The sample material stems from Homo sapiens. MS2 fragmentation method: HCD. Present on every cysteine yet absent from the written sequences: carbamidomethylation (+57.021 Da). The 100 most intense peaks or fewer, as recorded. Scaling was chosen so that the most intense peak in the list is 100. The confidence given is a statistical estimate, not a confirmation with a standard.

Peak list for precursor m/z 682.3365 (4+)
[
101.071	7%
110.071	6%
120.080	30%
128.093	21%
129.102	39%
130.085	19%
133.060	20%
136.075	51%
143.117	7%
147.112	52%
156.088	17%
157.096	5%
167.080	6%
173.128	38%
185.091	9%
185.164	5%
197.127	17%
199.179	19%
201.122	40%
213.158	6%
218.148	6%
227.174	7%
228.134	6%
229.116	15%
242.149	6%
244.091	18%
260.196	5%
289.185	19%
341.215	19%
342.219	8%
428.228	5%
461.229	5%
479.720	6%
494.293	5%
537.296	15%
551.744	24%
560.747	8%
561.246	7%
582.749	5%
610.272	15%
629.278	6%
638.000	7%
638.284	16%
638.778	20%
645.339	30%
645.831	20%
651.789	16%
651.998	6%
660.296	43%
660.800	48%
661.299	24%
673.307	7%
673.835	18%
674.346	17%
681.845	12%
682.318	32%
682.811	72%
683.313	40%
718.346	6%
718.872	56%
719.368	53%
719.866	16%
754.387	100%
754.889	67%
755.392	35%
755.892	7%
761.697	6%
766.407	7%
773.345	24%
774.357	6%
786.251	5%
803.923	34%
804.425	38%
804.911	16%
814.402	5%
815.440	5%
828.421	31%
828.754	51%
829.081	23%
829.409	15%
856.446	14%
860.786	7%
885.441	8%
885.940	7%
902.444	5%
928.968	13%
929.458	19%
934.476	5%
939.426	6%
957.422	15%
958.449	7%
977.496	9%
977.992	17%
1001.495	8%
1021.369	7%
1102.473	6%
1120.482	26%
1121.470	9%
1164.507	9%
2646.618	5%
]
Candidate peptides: {"DQGNRTTPSYVAFTDTERLIGDAAK": "almost certain, 99%"}
Share of listed intensity explained: 58% | Bonds covered: 14 of 24 | Order not fixed by the main ion series: D1-Q2, G3-T7, T14-D15, T16-L19, G21-D22
Matched peaks: 147.112 y1, 218.148 y2, 289.185 y3, 461.229 y5, 537.296 y10²⁺, 645.339 y12²⁺, 718.872 y13²⁺, 754.387 y14²⁺, 803.923 y15²⁺, 885.441 y16²⁺, 928.968 y17²⁺, 977.496 y18²⁺, 651.998 y18³⁺, 828.421 y23³⁺, 244.091 b2, 773.345 b7, 957.422 b9, 1120.482 b10, 560.747 b10²⁺, 718.346 b19³⁺, 129.102 y1-H2O, 130.085 y1-NH3, 201.122 y2-NH3, 939.426 b9-H2O, 1102.473 b10-H2O, 551.744 b10-H2O²⁺, 157.096 int(PS-CO), 167.080 int(PS-H2O), 185.091 int(PS), 199.179 int(LI-CO), 227.174 int(LI), 101.071 imm(Q), 120.080 imm(F), 136.075 imm(Y), 561.246 b10²⁺ 13C, 719.368 y13²⁺ 13C, 719.866 y13²⁺ 13C2, 754.889 y14²⁺ 13C, 755.392 y14²⁺ 13C2, 755.892 y14²⁺ 13C3, 804.425 y15²⁺ 13C, 828.754 y23³⁺ 13C, 829.081 y23³⁺ 13C2, 829.409 y23³⁺ 13C3, 885.940 y16²⁺ 13C, 977.992 y18²⁺ 13C